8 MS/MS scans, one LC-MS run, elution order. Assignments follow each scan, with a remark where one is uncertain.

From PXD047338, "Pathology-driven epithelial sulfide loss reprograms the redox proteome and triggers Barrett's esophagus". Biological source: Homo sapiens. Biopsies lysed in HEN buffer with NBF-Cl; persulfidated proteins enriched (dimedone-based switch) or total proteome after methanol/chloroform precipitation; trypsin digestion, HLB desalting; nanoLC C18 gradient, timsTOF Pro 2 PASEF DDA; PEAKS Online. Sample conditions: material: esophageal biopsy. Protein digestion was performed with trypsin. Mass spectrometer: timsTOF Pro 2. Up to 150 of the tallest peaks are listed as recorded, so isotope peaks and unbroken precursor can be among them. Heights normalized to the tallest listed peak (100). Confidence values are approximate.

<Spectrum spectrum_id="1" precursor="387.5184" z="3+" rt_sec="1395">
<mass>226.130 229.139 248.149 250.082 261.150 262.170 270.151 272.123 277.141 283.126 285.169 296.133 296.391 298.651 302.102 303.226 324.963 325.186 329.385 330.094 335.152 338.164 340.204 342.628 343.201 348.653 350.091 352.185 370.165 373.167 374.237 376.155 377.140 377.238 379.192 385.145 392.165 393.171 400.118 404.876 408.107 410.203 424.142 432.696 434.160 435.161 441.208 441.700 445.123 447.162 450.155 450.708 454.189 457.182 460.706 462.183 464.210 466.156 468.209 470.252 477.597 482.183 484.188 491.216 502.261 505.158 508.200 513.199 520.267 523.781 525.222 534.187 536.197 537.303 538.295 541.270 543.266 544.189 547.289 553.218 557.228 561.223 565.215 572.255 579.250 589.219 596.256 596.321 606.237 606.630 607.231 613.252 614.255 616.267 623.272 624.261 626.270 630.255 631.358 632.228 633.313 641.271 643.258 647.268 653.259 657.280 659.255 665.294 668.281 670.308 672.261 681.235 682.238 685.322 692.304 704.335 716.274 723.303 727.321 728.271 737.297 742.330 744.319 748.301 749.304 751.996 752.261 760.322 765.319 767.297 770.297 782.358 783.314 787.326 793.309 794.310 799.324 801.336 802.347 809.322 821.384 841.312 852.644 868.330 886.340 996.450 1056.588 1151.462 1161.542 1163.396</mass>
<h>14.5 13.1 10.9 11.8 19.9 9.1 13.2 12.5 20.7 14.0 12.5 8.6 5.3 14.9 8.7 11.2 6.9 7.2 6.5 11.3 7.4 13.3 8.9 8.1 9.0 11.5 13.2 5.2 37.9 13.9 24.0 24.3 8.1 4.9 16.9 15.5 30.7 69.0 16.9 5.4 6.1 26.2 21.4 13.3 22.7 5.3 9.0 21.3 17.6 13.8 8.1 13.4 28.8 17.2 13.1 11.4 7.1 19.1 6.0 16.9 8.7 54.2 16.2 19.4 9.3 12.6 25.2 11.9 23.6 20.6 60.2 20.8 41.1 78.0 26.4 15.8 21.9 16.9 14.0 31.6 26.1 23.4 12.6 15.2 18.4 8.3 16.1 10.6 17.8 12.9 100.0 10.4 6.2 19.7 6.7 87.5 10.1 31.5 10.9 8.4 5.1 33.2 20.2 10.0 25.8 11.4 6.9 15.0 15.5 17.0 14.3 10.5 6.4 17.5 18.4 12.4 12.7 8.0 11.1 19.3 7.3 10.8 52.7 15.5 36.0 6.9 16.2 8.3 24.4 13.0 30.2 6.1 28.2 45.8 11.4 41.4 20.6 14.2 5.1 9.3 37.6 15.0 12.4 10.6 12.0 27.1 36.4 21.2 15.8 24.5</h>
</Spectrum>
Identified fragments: 374.237 (y3) | 537.303 (y4) | 343.201 (b3) | 482.183 (b4) | 553.218 (b5) | 624.261 (b6) | 787.326 (b7) | 450.708 (b8²⁺) | 520.267 (y4-NH3) | 801.336 (y7-NH3) | 325.186 (b3-H2O) | 536.197 (b5-NH3) | 606.237 (b6-H2O) | 607.231 (b6-NH3) | 770.297 (b7-NH3) | 441.700 (b8-H2O²⁺) | 996.450 (b9-H2O) | 454.189 (a4) | 525.222 (a5)
Possible identities: {"KDVDAAYLNK + an aluminium ion in place of three protons (+23.958 Da) (site open)": "85%"}

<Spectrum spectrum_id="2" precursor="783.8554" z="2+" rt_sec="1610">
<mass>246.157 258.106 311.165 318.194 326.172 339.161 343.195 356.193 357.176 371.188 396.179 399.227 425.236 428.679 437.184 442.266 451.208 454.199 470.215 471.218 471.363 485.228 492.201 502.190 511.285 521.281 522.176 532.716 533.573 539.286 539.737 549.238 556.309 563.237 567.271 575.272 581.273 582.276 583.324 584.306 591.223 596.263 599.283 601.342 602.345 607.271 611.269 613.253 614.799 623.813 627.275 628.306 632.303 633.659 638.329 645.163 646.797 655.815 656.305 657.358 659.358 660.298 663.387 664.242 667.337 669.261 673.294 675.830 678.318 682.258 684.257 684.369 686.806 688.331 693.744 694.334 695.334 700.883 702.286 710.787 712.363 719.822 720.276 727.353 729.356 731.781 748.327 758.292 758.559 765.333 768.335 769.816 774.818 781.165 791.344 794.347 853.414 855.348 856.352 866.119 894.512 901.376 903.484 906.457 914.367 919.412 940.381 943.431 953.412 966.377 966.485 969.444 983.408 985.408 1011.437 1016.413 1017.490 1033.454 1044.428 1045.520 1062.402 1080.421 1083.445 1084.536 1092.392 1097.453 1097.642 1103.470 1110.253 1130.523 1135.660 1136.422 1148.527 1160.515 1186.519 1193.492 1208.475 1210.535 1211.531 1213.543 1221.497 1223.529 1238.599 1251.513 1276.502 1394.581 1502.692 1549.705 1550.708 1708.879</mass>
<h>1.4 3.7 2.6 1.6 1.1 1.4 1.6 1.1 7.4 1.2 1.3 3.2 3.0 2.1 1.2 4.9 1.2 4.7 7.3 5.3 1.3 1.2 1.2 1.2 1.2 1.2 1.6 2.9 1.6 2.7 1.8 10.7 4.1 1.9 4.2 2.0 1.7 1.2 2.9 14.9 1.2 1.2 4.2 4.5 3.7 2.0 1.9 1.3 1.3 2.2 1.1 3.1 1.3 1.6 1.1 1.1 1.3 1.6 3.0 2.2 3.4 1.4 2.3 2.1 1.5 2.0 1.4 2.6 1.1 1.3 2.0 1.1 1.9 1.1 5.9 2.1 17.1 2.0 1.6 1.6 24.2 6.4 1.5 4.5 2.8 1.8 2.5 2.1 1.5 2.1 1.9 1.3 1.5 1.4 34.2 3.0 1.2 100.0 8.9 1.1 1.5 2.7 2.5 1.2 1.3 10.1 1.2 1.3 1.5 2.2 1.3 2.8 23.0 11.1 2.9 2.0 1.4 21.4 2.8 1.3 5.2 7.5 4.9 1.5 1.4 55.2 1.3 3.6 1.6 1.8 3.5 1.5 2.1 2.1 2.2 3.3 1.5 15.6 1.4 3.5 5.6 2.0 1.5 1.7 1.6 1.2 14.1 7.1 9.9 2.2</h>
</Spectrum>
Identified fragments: 246.157 (y2) | 611.269 (y5) | 758.292 (y6) | 855.348 (y7) | 983.408 (y8) | 492.201 (y8²⁺) | 1097.453 (y9) | 549.238 (y9²⁺) | 1210.535 (y10) | 719.822 (y12²⁺) | 748.327 (y13²⁺) | 258.106 (b3) | 357.176 (b4) | 584.306 (b6) | 712.363 (b7) | 919.412 (y8-CH4SO) | 966.377 (y8-NH3) | 1033.454 (y9-CH4SO) | 1080.421 (y9-NH3) | 1193.492 (y10-NH3) | 646.797 (y11-NH3²⁺) | 339.161 (b4-H2O) | 567.271 (b6-NH3) | 695.334 (b7-NH3) | 1186.519 (b11-CH4SO) | 556.309 (a6) | 684.369 (a7) | 356.193 (int. INQ) | 856.352 (y7+i) | 1211.531 (y10+i)
Possible identities: {"AGEVINQPM[Oxidation]MM[Dioxidation]AAR": "40%", "AGEVINQPM[Oxidation]M[Dioxidation]MAAR": "35%", "AGEVINQPMM[Dioxidation]M[Oxidation]AAR": "15%"}
The site of the modification is ambiguous.

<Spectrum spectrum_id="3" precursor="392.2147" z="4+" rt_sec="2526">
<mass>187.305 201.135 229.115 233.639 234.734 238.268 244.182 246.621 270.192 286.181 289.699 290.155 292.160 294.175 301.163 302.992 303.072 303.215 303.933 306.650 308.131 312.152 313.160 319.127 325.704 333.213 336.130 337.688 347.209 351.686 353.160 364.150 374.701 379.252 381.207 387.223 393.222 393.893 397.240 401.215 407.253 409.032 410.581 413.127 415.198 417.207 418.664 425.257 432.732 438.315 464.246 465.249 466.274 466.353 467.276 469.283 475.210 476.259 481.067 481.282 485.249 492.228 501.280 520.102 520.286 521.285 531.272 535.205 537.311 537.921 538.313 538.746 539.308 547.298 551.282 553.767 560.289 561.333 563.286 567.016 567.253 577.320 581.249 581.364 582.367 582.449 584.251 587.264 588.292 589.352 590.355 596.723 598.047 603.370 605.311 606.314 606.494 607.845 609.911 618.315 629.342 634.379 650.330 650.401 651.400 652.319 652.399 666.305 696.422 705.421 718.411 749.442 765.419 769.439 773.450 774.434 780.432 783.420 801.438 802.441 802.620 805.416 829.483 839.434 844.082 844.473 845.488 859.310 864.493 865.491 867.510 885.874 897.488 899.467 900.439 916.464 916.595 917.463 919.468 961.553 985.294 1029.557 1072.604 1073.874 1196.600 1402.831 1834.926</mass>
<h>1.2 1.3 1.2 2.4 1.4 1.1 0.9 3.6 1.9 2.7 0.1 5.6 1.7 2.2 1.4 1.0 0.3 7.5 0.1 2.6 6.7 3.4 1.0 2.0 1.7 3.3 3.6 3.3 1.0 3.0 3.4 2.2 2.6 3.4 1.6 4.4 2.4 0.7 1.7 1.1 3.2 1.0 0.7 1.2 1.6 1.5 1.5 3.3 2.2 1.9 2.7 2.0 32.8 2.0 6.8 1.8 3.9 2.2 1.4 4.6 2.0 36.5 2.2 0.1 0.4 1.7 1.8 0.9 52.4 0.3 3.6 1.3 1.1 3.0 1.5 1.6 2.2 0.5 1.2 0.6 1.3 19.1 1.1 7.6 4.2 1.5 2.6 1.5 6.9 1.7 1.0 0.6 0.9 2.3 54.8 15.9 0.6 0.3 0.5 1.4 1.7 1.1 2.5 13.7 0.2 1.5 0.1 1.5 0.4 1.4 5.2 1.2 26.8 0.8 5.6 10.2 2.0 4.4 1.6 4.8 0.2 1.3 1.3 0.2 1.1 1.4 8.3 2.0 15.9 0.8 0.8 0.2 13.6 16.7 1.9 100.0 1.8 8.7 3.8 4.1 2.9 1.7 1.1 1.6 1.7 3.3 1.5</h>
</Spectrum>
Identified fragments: 303.215 (y2) | 466.274 (y3) | 233.639 (y3²⁺) | 537.311 (y4) | 650.401 (y5) | 325.704 (y5²⁺) | 765.419 (y6) | 864.493 (y7) | 961.553 (y8) | 481.282 (y8²⁺) | 336.130 (b3) | 492.228 (b4) | 246.621 (b4²⁺) | 605.311 (b5) | 351.686 (b6²⁺) | 801.438 (b7) | 401.215 (b7²⁺) | 916.464 (b8) | 1029.557 (b9) | 520.286 (y4-NH3) | 374.701 (y6-NH3²⁺) | 475.210 (b4-NH3) | 588.292 (b5-NH3) | 783.420 (b7-H2O) | 308.131 (a3) | 577.320 (a5) | 270.192 (int. RL) | 407.253 (int. HRL) | 467.276 (y3+i) | 538.313 (y4+i) | 606.314 (b5+i) | 651.400 (y5+i) | 652.399 (y5+2i) | 865.491 (y7+i) | 917.463 (b8+i)
Possible identities: {"[Glu->pyro-Glu]-ESHRLPVDIAYKR": "75%"}

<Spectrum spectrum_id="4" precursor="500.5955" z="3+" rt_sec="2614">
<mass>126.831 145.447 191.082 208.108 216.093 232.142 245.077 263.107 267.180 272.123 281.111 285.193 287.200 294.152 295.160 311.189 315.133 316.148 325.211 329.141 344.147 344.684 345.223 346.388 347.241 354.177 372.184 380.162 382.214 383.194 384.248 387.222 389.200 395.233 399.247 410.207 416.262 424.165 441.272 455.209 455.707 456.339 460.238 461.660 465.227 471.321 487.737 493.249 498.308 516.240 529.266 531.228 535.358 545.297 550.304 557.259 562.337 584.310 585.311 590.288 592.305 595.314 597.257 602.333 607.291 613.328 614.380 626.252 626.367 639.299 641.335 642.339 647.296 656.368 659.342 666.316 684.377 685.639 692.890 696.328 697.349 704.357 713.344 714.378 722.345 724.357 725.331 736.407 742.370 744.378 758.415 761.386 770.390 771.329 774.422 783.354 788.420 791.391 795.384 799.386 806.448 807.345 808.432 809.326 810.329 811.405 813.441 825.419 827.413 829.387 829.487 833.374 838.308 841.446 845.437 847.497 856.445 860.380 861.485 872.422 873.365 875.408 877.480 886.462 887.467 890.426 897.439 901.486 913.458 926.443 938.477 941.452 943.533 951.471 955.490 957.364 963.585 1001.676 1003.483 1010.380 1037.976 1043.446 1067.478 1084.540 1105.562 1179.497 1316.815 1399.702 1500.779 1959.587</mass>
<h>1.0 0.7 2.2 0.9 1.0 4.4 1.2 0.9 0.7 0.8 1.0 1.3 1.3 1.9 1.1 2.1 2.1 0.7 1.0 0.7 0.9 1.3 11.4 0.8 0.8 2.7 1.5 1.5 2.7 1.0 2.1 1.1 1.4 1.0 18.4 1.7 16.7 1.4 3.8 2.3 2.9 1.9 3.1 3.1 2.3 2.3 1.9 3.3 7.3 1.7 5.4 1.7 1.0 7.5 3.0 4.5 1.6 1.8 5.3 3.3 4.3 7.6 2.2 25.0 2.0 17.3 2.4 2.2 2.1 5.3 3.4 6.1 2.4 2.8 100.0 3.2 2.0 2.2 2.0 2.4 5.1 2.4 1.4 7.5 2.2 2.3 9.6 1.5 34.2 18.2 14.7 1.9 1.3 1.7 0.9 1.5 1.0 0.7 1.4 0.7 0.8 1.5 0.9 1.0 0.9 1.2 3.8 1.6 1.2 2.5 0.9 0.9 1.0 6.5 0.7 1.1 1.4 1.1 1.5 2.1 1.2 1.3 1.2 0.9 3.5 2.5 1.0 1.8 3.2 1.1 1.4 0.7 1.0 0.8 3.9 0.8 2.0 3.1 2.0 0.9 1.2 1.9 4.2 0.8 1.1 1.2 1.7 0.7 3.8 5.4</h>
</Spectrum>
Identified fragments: 232.142 (y2) | 345.223 (y3) | 416.262 (y4) | 545.297 (y5) | 602.333 (y6) | 659.342 (y7) | 758.415 (y8) | 887.467 (y9) | 285.193 (b3) | 498.308 (b5) | 613.328 (b6) | 742.370 (b7) | 841.446 (b8) | 955.490 (b10) | 1084.540 (b11) | 584.310 (y6-H2O) | 585.311 (y6-NH3) | 641.335 (y7-H2O) | 267.180 (b3-H2O) | 382.214 (b4-NH3) | 595.314 (b6-H2O) | 724.357 (b7-H2O) | 938.477 (b10-NH3) | 714.378 (a7) | 245.077 (int. DE) | 315.133 (int. GGEA) | 344.147 (int. VDE)
Possible identities: {"GKVNVDEVGGEALGR": "99%"}

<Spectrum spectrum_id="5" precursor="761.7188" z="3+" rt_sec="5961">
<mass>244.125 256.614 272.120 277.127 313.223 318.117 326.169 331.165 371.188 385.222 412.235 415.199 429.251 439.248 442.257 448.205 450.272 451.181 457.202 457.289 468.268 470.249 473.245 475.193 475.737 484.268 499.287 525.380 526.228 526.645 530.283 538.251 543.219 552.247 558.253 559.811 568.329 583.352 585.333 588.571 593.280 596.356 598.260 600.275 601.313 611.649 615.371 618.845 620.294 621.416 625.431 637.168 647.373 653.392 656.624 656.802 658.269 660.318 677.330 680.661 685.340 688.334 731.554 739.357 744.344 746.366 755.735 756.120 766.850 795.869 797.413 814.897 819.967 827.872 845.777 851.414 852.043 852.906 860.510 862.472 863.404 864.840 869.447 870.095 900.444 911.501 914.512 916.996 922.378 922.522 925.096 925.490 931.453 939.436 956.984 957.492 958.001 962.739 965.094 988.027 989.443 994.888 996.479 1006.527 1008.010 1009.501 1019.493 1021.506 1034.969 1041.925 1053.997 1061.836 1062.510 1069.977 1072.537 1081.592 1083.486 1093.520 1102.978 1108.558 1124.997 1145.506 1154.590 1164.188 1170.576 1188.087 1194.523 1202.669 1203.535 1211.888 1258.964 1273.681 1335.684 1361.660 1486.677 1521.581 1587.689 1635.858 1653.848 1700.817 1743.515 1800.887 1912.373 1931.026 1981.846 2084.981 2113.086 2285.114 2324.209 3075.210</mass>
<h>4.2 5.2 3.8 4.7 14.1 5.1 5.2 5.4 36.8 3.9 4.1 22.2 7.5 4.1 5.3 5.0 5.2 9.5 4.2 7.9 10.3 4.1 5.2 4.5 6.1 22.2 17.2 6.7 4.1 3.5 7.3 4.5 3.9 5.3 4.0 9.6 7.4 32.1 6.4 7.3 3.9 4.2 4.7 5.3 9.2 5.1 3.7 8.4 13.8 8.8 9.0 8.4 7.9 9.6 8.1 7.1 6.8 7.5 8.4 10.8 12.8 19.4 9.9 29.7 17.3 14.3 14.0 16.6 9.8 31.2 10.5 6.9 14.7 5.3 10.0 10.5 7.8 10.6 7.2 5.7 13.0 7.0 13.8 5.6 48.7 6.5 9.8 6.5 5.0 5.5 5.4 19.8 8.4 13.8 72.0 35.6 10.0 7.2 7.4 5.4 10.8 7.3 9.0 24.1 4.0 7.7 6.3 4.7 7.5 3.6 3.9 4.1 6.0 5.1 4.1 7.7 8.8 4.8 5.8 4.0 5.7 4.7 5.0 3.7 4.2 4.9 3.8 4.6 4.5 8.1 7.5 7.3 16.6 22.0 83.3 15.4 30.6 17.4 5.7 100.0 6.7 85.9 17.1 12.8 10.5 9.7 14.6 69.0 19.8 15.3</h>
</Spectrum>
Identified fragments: 1083.486 (y10) | 620.294 (y11²⁺) | 1486.677 (y13) | 1700.817 (y15) | 900.444 (y16²⁺) | 956.984 (y17²⁺) | 1006.527 (y18²⁺) | 272.120 (b3) | 371.188 (b4) | 484.268 (b5) | 583.352 (b6) | 473.245 (y4-CH4SO) | 1019.493 (y10-CH4SO) | 244.125 (a3) | 957.492 (y17²⁺+i) | 958.001 (y17²⁺+2i)
Possible identities: {"GDVVIVLTGW[Trp->Kynurenin]RPGSGFTNTM[Oxidation]R": "20%", "GDVVIVLTGW[Trp->Kynurenin]RP[Oxidation]GSGFTNTMR": "20%"}
The site of the modification is ambiguous.

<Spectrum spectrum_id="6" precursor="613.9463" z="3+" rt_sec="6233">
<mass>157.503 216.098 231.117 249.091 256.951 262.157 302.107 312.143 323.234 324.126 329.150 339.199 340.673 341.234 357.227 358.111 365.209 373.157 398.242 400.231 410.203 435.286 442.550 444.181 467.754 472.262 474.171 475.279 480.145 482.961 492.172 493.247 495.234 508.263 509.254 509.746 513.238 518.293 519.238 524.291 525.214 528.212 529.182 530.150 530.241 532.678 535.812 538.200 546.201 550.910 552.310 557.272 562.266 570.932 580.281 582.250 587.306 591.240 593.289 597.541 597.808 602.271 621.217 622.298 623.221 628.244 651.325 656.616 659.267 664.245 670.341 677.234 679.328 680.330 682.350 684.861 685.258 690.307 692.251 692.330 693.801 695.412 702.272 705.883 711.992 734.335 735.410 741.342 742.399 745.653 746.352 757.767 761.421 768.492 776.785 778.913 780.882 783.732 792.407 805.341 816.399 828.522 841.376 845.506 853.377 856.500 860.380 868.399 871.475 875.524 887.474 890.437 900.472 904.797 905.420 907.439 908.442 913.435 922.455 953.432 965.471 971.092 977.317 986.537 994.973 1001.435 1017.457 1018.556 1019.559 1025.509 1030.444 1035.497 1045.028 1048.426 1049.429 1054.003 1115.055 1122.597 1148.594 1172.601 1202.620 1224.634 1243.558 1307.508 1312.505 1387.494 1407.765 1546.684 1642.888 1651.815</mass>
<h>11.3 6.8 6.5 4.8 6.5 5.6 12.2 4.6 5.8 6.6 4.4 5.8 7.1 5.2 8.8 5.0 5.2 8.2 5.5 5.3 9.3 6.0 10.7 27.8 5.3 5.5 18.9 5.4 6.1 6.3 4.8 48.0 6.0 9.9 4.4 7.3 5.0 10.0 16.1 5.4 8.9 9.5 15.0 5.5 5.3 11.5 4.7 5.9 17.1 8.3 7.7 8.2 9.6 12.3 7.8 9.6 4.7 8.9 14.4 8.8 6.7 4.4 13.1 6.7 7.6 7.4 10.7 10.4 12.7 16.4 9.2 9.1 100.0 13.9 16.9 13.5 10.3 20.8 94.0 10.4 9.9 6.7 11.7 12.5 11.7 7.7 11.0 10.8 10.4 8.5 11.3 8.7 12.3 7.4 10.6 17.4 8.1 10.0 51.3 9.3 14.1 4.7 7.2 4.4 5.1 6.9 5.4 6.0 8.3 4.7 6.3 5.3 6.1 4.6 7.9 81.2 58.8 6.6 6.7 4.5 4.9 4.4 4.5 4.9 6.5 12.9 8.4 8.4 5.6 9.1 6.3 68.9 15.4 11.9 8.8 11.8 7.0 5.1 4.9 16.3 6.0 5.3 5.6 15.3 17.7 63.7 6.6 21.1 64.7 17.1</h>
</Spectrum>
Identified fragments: 493.247 (y3) | 679.328 (y4) | 792.407 (y5) | 907.439 (y6) | 1035.497 (y7) | 1148.594 (y8) | 249.091 (b2) | 492.172 (b4) | 621.217 (b5) | 692.251 (b6) | 805.341 (b7) | 1048.426 (b9) | 509.254 (y7-H2O²⁺) | 509.746 (y7-NH3²⁺) | 474.171 (b4-H2O) | 741.342 (b7-CH4SO) | 680.330 (y4+i) | 908.442 (y6+i) | 1049.429 (b9+i)
Possible identities: {"M[Oxidation]TDQEAIQDLWQW[Trp->Kynurenin]R": "85%"}

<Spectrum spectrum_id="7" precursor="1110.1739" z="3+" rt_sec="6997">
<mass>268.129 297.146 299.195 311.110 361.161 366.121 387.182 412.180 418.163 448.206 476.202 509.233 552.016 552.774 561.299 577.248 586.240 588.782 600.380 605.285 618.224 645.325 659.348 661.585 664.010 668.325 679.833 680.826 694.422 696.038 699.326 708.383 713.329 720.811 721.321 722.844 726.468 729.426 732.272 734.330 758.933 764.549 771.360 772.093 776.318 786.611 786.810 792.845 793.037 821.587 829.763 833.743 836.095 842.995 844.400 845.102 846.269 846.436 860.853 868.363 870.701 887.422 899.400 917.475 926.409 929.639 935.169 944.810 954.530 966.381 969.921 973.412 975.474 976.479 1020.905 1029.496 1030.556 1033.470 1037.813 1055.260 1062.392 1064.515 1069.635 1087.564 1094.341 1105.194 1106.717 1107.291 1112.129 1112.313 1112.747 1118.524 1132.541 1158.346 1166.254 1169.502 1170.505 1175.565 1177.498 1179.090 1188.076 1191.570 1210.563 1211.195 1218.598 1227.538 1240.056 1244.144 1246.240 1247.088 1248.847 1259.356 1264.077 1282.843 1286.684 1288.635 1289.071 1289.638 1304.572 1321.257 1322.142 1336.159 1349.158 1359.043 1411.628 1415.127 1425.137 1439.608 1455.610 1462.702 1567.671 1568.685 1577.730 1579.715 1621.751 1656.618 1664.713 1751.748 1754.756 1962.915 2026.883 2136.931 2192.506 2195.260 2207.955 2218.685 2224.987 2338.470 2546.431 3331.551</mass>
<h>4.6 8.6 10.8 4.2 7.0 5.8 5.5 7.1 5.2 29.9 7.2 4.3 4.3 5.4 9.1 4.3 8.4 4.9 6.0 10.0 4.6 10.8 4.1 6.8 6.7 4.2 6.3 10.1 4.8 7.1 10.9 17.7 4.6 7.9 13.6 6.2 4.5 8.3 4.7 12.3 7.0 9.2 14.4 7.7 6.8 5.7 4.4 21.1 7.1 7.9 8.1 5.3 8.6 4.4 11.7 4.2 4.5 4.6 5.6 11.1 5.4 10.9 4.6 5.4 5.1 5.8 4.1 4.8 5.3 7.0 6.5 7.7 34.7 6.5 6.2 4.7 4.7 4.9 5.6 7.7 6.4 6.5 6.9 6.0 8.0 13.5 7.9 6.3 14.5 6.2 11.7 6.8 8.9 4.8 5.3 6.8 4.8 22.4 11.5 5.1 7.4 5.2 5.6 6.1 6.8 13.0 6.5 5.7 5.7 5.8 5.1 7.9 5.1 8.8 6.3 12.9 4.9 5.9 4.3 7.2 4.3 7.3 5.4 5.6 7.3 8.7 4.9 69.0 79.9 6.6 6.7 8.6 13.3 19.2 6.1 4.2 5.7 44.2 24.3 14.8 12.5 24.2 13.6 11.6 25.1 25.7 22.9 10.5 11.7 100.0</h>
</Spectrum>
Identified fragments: 448.206 (y4) | 561.299 (y5) | 1439.608 (y12) | 1567.671 (y13) | 1751.748 (y15) | 2224.987 (y20) | 1177.498 (y21²⁺) | 605.285 (b5) | 734.330 (b6) | 975.474 (b9) | 1175.565 (b11) | 1288.635 (b12) | 1462.702 (b14) | 1577.730 (b15) | 2136.931 (y19-NH3) | 2207.955 (y20-NH3) | 1289.071 (y24-H2O²⁺) | 976.479 (b9+i) | 1289.638 (b12+i) | 1568.685 (y13+i)
Possible identities: {"FTEQVEAAVEALSSDP[Oxidation]AQPM[Oxidation]DENEFIDASR": "35%"}

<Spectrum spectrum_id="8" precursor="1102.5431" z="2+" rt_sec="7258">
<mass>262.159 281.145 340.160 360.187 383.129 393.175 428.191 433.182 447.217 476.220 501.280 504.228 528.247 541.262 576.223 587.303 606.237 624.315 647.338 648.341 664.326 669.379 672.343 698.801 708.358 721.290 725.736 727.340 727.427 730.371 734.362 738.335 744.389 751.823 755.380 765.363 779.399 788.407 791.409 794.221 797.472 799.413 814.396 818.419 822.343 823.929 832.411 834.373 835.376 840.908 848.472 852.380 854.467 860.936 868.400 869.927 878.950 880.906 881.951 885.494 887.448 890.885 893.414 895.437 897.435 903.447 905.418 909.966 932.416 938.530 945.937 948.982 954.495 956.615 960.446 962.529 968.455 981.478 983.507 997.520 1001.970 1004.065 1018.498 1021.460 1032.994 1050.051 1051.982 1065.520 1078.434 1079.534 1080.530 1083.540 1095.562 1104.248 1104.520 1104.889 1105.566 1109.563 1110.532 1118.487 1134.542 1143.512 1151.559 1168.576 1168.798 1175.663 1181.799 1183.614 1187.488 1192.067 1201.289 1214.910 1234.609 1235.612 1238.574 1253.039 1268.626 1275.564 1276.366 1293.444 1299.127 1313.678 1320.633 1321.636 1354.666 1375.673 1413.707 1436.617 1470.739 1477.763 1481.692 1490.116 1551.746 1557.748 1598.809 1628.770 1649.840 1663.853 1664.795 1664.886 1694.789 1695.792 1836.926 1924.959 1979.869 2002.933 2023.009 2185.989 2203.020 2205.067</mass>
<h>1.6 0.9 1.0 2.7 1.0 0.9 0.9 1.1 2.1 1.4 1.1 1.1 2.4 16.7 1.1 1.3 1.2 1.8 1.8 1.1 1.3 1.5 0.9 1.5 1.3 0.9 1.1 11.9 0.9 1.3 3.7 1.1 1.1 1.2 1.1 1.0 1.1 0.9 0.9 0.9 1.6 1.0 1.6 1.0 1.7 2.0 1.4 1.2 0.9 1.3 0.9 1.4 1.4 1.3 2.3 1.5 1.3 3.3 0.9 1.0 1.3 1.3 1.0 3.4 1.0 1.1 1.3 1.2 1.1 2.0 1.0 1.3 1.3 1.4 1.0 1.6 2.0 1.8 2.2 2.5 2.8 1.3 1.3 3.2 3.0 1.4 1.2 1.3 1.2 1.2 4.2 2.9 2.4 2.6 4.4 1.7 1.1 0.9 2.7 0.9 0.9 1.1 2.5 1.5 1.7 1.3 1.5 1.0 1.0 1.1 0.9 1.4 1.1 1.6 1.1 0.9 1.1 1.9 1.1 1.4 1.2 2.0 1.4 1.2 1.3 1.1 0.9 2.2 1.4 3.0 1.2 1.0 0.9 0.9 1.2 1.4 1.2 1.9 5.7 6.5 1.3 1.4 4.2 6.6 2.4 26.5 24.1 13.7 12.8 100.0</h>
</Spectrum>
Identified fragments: 281.145 (y2) | 541.262 (y4) | 727.340 (y5) | 1183.614 (y9) | 1413.707 (y11) | 1470.739 (y12) | 1557.748 (y13) | 903.447 (y15²⁺) | 647.338 (b6) | 734.362 (b7) | 1021.460 (b10) | 1477.763 (b14) | 1663.853 (b15) | 832.411 (b15²⁺) | 2023.009 (b18) | 1065.520 (y8-NH3) | 1104.520 (b11-H2O) | 730.371 (b14-H2O²⁺) | 648.341 (b6+i)
Possible identities: {"GVLETFSGTETNKIWPYVY": "30%"}